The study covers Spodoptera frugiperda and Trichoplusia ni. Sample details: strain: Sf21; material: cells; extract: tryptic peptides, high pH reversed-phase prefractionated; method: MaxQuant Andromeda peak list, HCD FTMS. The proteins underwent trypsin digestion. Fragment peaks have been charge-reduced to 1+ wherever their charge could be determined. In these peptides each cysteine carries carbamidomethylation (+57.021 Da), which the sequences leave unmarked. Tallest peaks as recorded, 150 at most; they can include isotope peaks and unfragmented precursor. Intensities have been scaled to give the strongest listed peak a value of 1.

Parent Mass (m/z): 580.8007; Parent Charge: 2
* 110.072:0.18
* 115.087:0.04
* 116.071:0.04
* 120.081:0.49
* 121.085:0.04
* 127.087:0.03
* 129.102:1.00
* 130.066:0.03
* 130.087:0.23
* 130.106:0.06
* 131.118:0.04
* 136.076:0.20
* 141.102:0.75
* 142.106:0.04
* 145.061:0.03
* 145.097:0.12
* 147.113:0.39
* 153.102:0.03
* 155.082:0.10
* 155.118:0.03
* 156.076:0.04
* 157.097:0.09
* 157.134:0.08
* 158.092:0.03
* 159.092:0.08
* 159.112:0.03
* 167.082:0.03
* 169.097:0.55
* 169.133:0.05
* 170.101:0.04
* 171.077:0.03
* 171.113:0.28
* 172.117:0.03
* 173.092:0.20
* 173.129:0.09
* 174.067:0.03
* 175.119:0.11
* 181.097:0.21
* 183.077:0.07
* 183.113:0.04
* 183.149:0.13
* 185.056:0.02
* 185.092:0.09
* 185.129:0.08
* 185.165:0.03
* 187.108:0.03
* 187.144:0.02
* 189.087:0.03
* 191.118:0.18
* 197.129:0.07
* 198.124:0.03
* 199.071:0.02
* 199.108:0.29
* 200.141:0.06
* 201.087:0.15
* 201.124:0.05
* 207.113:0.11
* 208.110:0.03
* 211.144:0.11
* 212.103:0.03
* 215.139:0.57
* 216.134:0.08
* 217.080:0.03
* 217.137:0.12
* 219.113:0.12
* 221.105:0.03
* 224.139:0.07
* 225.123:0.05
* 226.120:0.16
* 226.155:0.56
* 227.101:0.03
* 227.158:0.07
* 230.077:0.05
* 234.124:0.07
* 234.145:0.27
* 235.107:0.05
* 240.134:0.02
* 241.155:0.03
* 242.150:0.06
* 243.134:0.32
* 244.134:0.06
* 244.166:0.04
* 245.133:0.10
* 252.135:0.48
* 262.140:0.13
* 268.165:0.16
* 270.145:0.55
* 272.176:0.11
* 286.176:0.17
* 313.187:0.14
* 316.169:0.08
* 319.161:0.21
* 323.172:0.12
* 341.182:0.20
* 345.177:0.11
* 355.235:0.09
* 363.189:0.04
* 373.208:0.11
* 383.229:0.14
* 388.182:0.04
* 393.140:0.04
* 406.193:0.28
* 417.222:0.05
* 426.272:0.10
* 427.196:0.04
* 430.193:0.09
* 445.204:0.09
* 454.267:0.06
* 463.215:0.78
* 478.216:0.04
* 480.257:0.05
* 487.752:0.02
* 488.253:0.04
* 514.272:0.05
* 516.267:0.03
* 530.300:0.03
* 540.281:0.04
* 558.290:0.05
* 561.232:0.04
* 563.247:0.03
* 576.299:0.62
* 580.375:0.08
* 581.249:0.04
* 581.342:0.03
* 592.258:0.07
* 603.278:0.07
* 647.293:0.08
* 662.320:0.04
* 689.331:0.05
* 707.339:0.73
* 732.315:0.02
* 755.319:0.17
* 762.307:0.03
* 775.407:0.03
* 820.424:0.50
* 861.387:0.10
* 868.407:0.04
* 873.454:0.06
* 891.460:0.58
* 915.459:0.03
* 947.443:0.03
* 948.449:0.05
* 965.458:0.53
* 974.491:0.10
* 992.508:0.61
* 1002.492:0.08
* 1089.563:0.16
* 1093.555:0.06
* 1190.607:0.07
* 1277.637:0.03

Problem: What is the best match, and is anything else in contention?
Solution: APTALMLGSGDK 0.99

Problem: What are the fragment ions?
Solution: 147.113 = y1 | 262.140 = y2 | 319.161 = y3 | 406.193 = y4 | 463.215 = y5 | 576.299 = y6 | 707.339 = y7 | 820.424 = y8 | 891.460 = y9 | 992.508 = y10 | 1089.563 = y11 | 169.097 = b2 | 270.145 = b3 | 341.182 = b4 | 454.267 = b5 | 129.102 = y1-H2O | 130.087 = y1-NH3 | 388.182 = y4-H2O | 445.204 = y5-H2O | 558.290 = y6-H2O | 689.331 = y7-H2O | 873.454 = y9-H2O | 974.491 = y10-H2O | 487.752 = y10-H2O^2 | 252.135 = b3-H2O | 323.172 = b4-H2O | 141.102 = a2 | 242.150 = a3 | 313.187 = a4 | 426.272 = a5 | 145.061 = int. GS | 145.097 = int. TA-CO | 155.082 = int. TA-H2O | 157.134 = int. AL-CO | 171.113 = int. LG | 173.092 = int. TA | 181.097 = int. PT-H2O | 185.129 = int. AL | 199.108 = int. PT | 217.137 = int. LM-CO | 245.133 = int. LM | 268.165 = int. TAL-H2O | 286.176 = int. TAL | 316.169 = int. ALM | 383.229 = int. PTAL | 514.272 = int. PTALM | 130.106 = y1-H2O+i | 142.106 = a2+i | 170.101 = b2+i | 172.117 = int. LG+i

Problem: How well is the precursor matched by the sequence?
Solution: The theoretical value, m/z 580.8026, yields a relative error of -3.3 ppm.

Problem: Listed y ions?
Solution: y1, y2, y3, y4, y5, y6, y7, y8, y9, y10 and y11.